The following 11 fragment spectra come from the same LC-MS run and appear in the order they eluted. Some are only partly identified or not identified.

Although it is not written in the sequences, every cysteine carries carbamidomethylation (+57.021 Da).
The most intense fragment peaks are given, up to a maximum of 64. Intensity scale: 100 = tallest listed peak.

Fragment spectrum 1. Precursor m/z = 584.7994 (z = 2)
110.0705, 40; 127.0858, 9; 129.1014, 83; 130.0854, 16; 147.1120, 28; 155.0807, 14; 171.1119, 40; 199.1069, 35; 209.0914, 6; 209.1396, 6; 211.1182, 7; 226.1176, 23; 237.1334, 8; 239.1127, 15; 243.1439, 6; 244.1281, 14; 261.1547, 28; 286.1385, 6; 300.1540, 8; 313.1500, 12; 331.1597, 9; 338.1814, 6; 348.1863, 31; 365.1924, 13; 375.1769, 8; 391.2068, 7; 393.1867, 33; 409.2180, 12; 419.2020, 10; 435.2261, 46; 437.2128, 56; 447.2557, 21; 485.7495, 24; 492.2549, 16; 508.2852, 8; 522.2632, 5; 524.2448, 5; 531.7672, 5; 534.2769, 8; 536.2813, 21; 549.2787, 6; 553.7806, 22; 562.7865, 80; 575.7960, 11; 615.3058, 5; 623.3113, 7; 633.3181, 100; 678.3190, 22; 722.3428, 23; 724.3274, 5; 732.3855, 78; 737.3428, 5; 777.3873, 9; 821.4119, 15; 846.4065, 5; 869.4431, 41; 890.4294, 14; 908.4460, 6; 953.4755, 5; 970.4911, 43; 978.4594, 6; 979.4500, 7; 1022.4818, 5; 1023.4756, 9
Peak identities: {"y1": 147.1120, "y2": 261.1547, "y3": 348.1863, "y4": 447.2557, "y6": 633.3181, "y7": 732.3855, "y8": 869.4431, "y8 2+": 435.2261, "y9": 970.4911, "y9 2+": 485.7495, "b2": 199.1069, "b3": 300.1540, "b4": 437.2128, "b5": 536.2813, "b7": 722.3428, "b8": 821.4119, "b9": 908.4460, "b10": 1022.4818, "y1-H2O": 129.1014, "y1-NH3": 130.0854, "y2-H2O": 243.1439, "y2-NH3": 244.1281, "y3-NH3": 331.1597, "y6-H2O": 615.3058, "b4-H2O": 419.2020, "b9-H2O": 890.4294, "a2": 171.1119, "a4": 409.2180, "a5": 508.2852, "precursor-H2O 2+": 575.7960, "internal HV-CO": 209.1396, "internal TH-CO": 211.1182, "internal HV": 237.1334, "internal TH": 239.1127, "internal VGE": 286.1385, "internal THV": 338.1814, "Imm-H": 110.0705}
Candidates, best first: {"(+26)-TATHVGEVSNK": "toss-up"}

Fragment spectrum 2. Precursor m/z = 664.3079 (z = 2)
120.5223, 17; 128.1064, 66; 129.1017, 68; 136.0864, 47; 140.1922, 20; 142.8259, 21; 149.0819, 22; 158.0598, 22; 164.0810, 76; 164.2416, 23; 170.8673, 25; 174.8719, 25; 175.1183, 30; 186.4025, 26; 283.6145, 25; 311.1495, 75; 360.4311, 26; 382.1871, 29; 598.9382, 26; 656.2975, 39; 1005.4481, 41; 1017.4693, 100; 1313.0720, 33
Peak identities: {"y1": 175.1183, "y9": 1017.4693, "b1": 164.0810, "b2": 311.1495, "b3": 382.1871, "a1": 136.0864}
Candidates, best first: {"(+26)-HFAANNQETNR": "long shot"}

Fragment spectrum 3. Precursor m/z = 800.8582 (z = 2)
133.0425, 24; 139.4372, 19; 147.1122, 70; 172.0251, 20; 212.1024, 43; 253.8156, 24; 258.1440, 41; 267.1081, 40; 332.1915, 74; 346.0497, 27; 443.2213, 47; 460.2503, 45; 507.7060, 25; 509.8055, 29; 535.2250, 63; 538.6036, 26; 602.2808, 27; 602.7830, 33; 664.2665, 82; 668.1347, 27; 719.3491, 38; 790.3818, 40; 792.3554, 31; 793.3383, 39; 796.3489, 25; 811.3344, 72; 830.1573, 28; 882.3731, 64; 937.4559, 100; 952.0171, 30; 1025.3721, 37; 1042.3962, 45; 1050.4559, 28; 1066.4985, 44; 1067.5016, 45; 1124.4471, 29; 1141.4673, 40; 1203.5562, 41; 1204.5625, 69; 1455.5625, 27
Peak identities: {"y1": 147.1122, "y3": 332.1915, "y4": 460.2503, "y6": 719.3491, "y7": 790.3818, "y8": 937.4559, "y9": 1066.4985, "y10": 1203.5562, "y10 2+": 602.2808, "b2": 212.1024, "b5": 535.2250, "b6": 664.2665, "b7": 811.3344, "b8": 882.3731, "b9": 1042.3962, "b10": 1141.4673, "y2-NH3": 258.1440, "y4-NH3": 443.2213, "b9-NH3": 1025.3721, "b10-NH3": 1124.4471, "internal EH": 267.1081, "Imm-C(cam)": 133.0425, "y10 2+ isotope": 602.7830, "y9 isotope": 1067.5016}
Candidates, best first: {"(+26)-ANGEHEFACVQGQK": "very likely"}

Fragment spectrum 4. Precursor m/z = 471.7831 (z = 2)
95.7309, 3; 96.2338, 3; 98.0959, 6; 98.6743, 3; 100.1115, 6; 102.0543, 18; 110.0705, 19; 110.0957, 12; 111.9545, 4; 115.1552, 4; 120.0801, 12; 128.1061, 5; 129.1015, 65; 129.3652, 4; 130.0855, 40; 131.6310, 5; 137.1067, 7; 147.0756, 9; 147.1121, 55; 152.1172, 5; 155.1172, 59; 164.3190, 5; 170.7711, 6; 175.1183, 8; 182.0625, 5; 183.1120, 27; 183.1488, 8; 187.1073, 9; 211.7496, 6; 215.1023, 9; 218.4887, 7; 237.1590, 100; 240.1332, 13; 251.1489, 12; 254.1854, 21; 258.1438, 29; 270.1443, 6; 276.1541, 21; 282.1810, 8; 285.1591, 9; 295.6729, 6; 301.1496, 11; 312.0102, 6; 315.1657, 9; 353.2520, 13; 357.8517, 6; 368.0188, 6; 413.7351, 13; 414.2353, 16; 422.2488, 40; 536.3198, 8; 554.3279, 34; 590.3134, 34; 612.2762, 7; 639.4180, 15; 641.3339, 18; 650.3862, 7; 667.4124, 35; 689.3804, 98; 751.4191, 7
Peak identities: {"y1": 147.1121, "y2": 276.1541, "y5": 590.3134, "y6": 689.3804, "b2": 254.1854, "b3": 353.2520, "b5": 554.3279, "b6": 667.4124, "y1-H2O": 129.1015, "y1-NH3": 130.0855, "y2-H2O": 258.1438, "b2-NH3": 237.1590, "b5-H2O": 536.3198, "b6-NH3": 650.3862, "a1": 98.0959, "a6": 639.4180, "internal VS": 187.1073, "internal VSN": 301.1496, "internal SNL": 315.1657, "internal VSNL": 414.2353, "Imm-E": 102.0543}
Candidates, best first: {"(+26)-VKVSNLEK": "very likely"}

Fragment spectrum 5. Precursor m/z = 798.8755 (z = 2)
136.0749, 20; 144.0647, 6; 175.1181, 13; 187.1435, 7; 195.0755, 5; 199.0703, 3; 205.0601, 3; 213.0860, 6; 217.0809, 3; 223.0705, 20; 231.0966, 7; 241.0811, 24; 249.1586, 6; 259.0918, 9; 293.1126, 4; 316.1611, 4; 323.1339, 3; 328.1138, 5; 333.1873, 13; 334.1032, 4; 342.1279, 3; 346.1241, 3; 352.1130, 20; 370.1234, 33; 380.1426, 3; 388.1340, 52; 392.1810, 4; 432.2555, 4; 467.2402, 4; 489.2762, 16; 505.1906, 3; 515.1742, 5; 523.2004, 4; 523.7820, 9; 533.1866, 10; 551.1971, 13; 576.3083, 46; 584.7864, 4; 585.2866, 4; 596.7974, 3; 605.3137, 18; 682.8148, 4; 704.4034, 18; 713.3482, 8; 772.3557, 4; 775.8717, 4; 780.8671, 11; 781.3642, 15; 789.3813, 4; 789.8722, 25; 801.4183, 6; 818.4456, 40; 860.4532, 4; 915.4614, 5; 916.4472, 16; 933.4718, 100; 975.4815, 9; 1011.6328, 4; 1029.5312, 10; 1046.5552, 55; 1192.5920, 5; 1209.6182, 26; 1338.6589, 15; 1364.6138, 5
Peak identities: {"y1": 175.1181, "y3": 333.1873, "y4": 432.2555, "y5": 489.2762, "y6": 576.3083, "y7": 704.4034, "y8": 818.4456, "y9": 933.4718, "y9 2+": 467.2402, "y10": 1046.5552, "y10 2+": 523.7820, "y11": 1209.6182, "y11 2+": 605.3137, "y12": 1338.6589, "y13 2+": 713.3482, "b2": 259.0918, "b3": 388.1340, "b4": 551.1971, "y3-NH3": 316.1611, "y8-NH3": 801.4183, "y9-H2O": 915.4614, "y9-NH3": 916.4472, "y10-NH3": 1029.5312, "y11-NH3": 1192.5920, "y11-NH3 2+": 596.7974, "b2-H2O": 241.0811, "b3-H2O": 370.1234, "b4-H2O": 533.1866, "a1": 144.0647, "a2": 231.0966, "a4": 523.2004, "precursor-H2O 2+": 789.8722, "internal SE-H2O": 199.0703, "internal SE": 217.0809, "internal EY": 293.1126, "internal SEY": 380.1426, "internal YID": 392.1810, "Imm-Y": 136.0749}
Candidates, best first: {"(ac)-ESEYIDNKSGVSAR": "very likely"}

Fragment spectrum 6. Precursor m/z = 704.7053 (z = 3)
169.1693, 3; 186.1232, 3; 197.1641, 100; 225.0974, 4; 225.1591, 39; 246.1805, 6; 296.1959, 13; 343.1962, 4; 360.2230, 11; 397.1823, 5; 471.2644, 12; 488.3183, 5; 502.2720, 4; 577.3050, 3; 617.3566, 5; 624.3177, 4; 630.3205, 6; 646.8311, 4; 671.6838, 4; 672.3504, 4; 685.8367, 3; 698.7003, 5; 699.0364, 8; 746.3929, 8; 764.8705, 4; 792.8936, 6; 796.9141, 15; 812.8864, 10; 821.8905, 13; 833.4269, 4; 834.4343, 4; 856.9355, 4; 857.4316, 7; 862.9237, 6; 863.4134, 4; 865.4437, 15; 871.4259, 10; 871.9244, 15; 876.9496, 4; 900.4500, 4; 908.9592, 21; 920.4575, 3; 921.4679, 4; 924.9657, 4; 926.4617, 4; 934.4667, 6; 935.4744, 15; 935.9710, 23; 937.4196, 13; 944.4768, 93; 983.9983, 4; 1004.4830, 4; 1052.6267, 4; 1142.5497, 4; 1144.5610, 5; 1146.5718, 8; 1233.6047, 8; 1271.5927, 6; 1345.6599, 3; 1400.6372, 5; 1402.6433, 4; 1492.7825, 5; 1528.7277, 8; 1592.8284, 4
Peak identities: {"y2": 246.1805, "y3": 360.2230, "y4": 488.3183, "y5": 617.3566, "y8": 1004.4830, "y13": 1592.8284, "y13 2+": 796.9141, "y14 2+": 865.4437, "y15 2+": 908.9592, "y16 2+": 944.4768, "b2": 225.1591, "b3": 296.1959, "b15 2+": 876.9496, "y3-NH3": 343.1962, "y7-H2O": 857.4316, "y14-NH3 2+": 856.9355, "y15-NH3 2+": 900.4500, "y16-H2O 2+": 935.4744, "y16-NH3 2+": 935.9710, "b5-H2O": 502.2720, "b16-H2O 2+": 924.9657, "a2": 197.1641, "precursor-H2O 3+": 698.7003, "precursor-NH3 3+": 699.0364, "internal SH": 225.0974, "internal ASHT": 397.1823}
Candidates, best first: {"(+26)-VVASHTAIFREEEEKNVK": "likely"}

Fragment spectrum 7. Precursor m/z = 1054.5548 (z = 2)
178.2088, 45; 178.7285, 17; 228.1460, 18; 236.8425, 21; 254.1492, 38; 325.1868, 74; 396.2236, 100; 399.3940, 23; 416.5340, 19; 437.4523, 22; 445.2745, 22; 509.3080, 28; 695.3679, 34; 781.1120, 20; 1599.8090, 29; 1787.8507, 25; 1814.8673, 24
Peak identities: {"y4": 445.2745, "y15": 1599.8090, "b2": 254.1492, "b3": 325.1868, "b4": 396.2236, "b5": 509.3080, "b7": 695.3679}
Candidates, best first: {"(+26)-LNAALADVQNAQQNSVVAQK": "toss-up"}

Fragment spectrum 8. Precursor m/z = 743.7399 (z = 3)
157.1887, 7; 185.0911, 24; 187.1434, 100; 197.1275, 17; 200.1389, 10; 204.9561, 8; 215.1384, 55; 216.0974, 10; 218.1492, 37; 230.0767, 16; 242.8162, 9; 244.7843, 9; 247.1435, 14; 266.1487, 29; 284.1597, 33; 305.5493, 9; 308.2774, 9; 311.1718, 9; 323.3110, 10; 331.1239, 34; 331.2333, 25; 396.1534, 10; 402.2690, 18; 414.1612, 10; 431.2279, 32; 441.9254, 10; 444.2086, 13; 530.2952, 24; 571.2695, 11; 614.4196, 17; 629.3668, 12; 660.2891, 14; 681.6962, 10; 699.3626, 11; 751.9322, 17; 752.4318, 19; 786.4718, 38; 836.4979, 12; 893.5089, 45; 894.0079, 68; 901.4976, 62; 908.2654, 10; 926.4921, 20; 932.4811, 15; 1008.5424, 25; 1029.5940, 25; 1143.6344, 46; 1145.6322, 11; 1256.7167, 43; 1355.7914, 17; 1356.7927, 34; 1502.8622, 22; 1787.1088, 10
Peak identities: {"y2": 218.1492, "y3": 331.2333, "y4": 402.2690, "y6": 614.4196, "y8": 786.4718, "y9": 901.4976, "y10": 1029.5940, "y11": 1143.6344, "y12": 1256.7167, "y13": 1355.7914, "y14": 1502.8622, "y14 2+": 751.9322, "y17 2+": 893.5089, "b2": 215.1384, "b4": 444.2086, "y2-H2O": 200.1389, "b2-H2O": 197.1275, "b3-H2O": 311.1718, "a2": 187.1434, "internal PS": 185.0911, "internal TN": 216.0974, "internal ND": 230.0767, "internal VF": 247.1435, "internal PSV-H2O": 266.1487, "internal PSV": 284.1597, "internal TND": 331.1239, "internal NDPS": 414.1612, "internal PSVF": 431.2279, "internal PSVFV": 530.2952, "y14 2+ isotope": 752.4318, "y17 2+ isotope": 894.0079}
Candidates, best first: {"ITNDPSVFVLNKN(deam)GDVLALAK": "near certain"}

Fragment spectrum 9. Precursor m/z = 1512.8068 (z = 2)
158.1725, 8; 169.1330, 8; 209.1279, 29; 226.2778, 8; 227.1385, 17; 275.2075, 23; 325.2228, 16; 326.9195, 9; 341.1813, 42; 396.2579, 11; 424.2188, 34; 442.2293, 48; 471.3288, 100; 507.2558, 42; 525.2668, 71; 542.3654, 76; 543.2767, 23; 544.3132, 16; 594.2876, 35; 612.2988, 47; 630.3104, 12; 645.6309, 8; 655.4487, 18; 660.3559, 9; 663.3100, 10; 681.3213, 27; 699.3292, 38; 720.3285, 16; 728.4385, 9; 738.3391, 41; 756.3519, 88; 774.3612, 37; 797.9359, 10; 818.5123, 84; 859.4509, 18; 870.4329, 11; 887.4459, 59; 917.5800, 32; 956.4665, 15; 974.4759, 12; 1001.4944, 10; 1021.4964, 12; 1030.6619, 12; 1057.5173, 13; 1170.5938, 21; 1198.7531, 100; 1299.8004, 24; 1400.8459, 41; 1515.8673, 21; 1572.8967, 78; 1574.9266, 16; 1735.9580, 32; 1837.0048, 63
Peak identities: {"y2": 275.2075, "y4": 471.3288, "y5": 542.3654, "y6": 655.4487, "y7": 818.5123, "y8": 917.5800, "y9": 1030.6619, "y11": 1198.7531, "y12": 1299.8004, "y13": 1400.8459, "y14": 1515.8673, "y15": 1572.8967, "y16": 1735.9580, "y17": 1837.0048, "b2": 227.1385, "b3": 341.1813, "b4": 442.2293, "b5": 543.2767, "b6": 630.3104, "b8": 774.3612, "b9": 887.4459, "b10": 974.4759, "b2-H2O": 209.1279, "b4-H2O": 424.2188, "b5-H2O": 525.2668, "b6-H2O": 612.2988, "b7-H2O": 699.3292, "b8-H2O": 756.3519, "b10-H2O": 956.4665, "b11-H2O": 1057.5173, "b12-H2O": 1170.5938, "a9": 859.4509, "internal PVK": 325.2228, "internal APVK": 396.2579, "internal PALVY": 544.3132}
Candidates, best first: {"(ac)-LANTTSSGISTITYGDTTPALVYIAPVKK": "very likely"}

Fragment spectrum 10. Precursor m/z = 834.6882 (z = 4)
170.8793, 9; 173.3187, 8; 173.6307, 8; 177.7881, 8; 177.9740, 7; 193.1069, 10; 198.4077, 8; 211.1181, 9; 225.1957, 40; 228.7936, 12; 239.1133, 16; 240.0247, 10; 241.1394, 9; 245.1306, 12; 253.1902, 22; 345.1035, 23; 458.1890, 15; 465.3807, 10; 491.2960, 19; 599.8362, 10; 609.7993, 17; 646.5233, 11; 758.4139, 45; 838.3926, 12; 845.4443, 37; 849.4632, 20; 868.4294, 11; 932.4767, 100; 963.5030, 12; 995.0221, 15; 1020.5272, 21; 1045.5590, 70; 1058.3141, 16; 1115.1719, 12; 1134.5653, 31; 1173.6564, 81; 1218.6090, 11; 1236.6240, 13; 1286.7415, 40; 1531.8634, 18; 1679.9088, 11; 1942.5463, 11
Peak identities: {"y7": 758.4139, "y8": 845.4443, "y9": 932.4767, "y10": 1045.5590, "y11": 1173.6564, "y12": 1286.7415, "b2": 253.1902, "b4": 491.2960, "b7": 849.4632, "b8": 963.5030, "b9": 1020.5272, "b10": 1134.5653, "b11-NH3 2+": 609.7993, "b15-NH3 2+": 838.3926, "a2": 225.1957, "internal TH-CO": 211.1181, "internal TH": 239.1133, "internal IM": 245.1306, "internal DND": 345.1035, "internal LDND": 458.1890}
Candidates, best first: {"(+26)-IITHPNFNGNTLDNDIMLIKLSSPATLNSR": "long shot"}

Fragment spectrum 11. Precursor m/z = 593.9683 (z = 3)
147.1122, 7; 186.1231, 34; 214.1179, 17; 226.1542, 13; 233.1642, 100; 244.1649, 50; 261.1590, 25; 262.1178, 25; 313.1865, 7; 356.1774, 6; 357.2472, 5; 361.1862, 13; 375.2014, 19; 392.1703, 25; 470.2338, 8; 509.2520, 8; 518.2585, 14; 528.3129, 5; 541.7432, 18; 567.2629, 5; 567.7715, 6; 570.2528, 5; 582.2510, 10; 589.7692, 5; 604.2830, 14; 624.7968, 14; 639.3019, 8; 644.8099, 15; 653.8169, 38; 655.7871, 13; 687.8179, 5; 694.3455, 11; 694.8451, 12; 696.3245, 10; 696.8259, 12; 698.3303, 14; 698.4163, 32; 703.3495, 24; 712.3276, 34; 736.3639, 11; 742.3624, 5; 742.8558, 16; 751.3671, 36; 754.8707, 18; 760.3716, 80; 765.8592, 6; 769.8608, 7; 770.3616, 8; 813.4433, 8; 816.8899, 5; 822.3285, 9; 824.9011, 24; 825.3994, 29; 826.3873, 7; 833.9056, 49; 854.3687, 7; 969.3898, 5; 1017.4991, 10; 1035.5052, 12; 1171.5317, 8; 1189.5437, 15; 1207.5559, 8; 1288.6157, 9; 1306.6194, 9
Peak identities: nothing assigned
Candidates, best first: no reliable match

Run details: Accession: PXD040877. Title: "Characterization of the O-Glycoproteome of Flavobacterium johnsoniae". Source organism: Flavobacterium johnsoniae UW101. Conditions of this sample: strain: UW101; extract: SDS-PAGE gel bands, trypsin digest. Proteolysis was carried out with trypsin. Mass spectrometer: Orbitrap Fusion Lumos.